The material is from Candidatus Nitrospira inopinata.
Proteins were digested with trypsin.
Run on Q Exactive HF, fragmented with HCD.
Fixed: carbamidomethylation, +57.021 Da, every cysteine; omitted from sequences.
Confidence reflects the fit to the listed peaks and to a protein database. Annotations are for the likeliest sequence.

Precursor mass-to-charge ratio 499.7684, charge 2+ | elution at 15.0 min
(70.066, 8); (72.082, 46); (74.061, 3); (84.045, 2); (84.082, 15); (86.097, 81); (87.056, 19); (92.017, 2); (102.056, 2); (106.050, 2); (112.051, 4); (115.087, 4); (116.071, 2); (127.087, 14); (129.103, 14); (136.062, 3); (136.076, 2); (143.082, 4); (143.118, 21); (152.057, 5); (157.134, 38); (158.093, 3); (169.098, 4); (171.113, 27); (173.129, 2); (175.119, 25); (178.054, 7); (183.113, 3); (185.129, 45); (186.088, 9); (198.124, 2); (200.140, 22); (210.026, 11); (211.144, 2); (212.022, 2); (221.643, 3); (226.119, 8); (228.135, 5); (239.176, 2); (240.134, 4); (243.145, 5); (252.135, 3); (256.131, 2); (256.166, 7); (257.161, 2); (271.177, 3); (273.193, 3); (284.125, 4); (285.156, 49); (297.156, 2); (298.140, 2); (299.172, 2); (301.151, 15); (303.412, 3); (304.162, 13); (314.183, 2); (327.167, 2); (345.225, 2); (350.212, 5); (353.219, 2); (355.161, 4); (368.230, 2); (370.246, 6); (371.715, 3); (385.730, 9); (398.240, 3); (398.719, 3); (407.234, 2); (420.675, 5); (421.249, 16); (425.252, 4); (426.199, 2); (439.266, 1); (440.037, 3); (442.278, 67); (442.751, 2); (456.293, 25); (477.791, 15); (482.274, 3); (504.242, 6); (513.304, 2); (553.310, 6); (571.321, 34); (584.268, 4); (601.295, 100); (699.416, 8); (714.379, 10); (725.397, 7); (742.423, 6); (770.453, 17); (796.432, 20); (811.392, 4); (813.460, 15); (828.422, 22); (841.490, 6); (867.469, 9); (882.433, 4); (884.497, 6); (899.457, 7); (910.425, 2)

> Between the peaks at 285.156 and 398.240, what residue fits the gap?
gap=113.084; residue=leucine or isoleucine (L/I); residue mass=113.084

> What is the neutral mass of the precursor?
Mass (neutral) 997.522 Da, computed as (m/z − 1.00728) × 2.

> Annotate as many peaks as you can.
ion	m/z
y1 +R	175.12
y2 +E	304.16
y4 +AE	504.24
y5 +P	601.30
y5(2+)	301.15
y6 +L	714.38
y7 +N	828.42
y8 +A	899.46
b2 +VA	171.11
b3 +N	285.16
b4 +L	398.24
y1-NH3	158.09
y5-NH3	584.27
y7-NH3	811.39
y8-NH3	882.43
a2	143.12
a3	257.16
a4	370.25
int PA	169.10
int AN	186.09
int NL-CO	200.14
int LP	211.14
int NL	228.14
int PAE	298.14
int ANL	299.17
P immonium	70.07
V immonium	72.08
E-H2O immonium	84.05
L/I immonium	86.10
N immonium	87.06
E immonium	102.06

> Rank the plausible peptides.
VANLPAEER
Est. probability: 0.99
Not ruled out: n/a

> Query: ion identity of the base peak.
m/z 601.295, ion y5, the last 5 residues (PAEER), charge 1+.

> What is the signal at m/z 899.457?
The ion y8 gives the peak at m/z 899.457; it corresponds to the last 8 residues (ANLPAEER), charge 1+.

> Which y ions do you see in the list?
y1, y2, y4, y5, y6, y7 and y8.

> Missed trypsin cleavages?
There are none.